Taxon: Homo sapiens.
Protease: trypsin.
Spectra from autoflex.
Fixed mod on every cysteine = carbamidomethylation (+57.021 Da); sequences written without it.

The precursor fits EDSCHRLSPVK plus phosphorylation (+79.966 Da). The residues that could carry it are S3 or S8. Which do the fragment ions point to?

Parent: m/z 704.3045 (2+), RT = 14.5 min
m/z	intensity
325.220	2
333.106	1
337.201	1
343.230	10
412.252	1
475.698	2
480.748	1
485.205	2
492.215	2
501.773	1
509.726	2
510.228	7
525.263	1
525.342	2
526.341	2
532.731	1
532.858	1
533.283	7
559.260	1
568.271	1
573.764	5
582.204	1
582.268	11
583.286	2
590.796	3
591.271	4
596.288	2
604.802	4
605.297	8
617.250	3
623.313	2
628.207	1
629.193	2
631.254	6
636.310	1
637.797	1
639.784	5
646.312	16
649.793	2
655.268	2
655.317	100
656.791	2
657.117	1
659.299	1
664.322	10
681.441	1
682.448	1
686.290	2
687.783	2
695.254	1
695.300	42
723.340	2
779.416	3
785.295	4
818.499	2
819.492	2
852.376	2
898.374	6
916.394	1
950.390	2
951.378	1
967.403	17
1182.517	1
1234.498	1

The modified site is S8, giving EDSCHRLS[Phospho]PVK. Ion(s) y4 at 510.228, b6 at 785.295 and b7 at 898.374: match for S8, no match for S3.

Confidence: firm, 99%
Fragment annotation: [(343.230, "y3 +PVK"), (510.228, "y4 +S[Phospho]"), (623.313, "y5 +L"), (779.416, "y6 +R"), (582.268, "y9 2+ +SCH"), (639.784, "y10 2+ +D"), (629.193, "b5"), (785.295, "b6 +R"), (898.374, "b7 +L"), (631.254, "b10 2+ +S[Phospho]PV"), (325.220, "y3-H2O"), (412.252, "y4-H3PO4"), (492.215, "y4-H2O"), (525.342, "y5-H3PO4"), (605.297, "y5-H2O"), (681.441, "y6-H3PO4"), (818.499, "y7-H3PO4"), (533.283, "y9-H3PO4 2+"), (573.764, "y9-NH3 2+"), (590.796, "y10-H3PO4 2+"), (967.403, "b8-H3PO4"), (532.731, "b9-H3PO4 2+"), (655.317, "parent-H3PO4 2+"), (695.300, "parent-H2O 2+")]